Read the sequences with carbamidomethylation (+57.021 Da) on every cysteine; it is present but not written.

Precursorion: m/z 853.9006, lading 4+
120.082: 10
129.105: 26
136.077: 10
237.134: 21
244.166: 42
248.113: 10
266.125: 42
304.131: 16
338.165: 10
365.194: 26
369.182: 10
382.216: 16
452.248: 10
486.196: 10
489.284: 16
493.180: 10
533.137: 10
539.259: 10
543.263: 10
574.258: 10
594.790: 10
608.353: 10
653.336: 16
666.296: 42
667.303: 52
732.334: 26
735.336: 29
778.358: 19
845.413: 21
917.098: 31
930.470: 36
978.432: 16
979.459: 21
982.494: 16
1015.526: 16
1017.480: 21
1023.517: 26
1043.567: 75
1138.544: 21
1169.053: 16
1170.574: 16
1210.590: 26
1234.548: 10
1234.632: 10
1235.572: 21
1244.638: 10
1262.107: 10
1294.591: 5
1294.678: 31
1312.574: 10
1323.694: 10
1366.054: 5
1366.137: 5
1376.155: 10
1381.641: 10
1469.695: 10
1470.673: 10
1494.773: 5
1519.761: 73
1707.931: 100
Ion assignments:
120.082 F immonium
136.077 Y immonium
244.166 y2
248.113 b3-H2O
266.125 b3
365.194 b4
539.259 b10(2+)
666.296 b6
735.336 y6
778.358 y14(2+)
1169.053 b21(2+)
Ranked matches:
* GAHVWDPEGKEYLDFLSAYSAVNQGHCHPK: good
Modifications: only the fixed ones
Intensity explained: 21%
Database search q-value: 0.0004
Precursor neutral mass: 3411.573 Da

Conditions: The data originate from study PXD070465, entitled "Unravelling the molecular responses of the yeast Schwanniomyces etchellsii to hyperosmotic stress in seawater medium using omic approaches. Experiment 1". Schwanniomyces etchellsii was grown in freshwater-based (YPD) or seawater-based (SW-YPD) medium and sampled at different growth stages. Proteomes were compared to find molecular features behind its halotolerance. Sample details: organism: Schwanniomyces etchellsii; strain: CECT 11406; material: yeast cells. Digestion of the proteins employed trypsin. What were the spectra measured on? TripleTOF 6600+.